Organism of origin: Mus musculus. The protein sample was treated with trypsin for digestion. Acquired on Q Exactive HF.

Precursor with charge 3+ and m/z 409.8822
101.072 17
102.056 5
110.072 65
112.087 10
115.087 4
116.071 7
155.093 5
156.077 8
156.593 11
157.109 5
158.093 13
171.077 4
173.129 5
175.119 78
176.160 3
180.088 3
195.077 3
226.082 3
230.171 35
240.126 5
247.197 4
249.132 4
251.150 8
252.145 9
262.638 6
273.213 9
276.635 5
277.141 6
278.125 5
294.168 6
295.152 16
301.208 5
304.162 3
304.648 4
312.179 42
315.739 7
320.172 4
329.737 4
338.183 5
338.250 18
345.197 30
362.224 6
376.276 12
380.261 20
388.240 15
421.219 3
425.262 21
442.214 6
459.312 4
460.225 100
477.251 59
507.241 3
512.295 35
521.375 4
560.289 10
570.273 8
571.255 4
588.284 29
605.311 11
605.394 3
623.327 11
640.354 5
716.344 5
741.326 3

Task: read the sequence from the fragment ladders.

A precursor at m/z 409.8822 with charge 3+ means a neutral mass of 1226.625 Da.

Beginning at water plus a proton (19.018), read the y ions from the C-terminus:
y1 175.119: +156.101 = R
y2 312.179: +137.060 = H
y3 425.262: +113.083 = L/I
y4 512.295: +87.033 = S
y5 640.354: +128.059 = Q
Final y -> MH+: 587.28 = an open gap

b series (read from the N-terminus; start 1.007, a proton):
b1 345.197: +344.190 = D with the terminal +229.16
b2 460.225: +115.028 = D
b3 588.284: +128.059 = Q
b4 716.344: +128.060 = Q

Match: (+229.16)-DDQQSLHR, calculated mass 1226.621 Da. Telling L from I takes more than these masses.

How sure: 99%
Annotated peaks:
460.225 b(2)
175.119 y(1)
110.072 immonium H
312.179 y(2)
512.295 y(4)
230.171 whole tag
345.197 b(1)
588.284 b(3)
425.262 y(3)
101.072 immonium Q
295.152 y(2)-17
158.093 y(1)-17
623.327 y(5)-17
156.593 y(2)^2
560.289 a(3)
112.087 immonium R-17
570.273 b(3)-18
251.150 int. LH
294.168 y(2)-18
716.344 b(4)
640.354 y(5)
157.109 y(1)-18
338.183 int. SLH
571.255 b(3)-17
320.172 int. SLH-18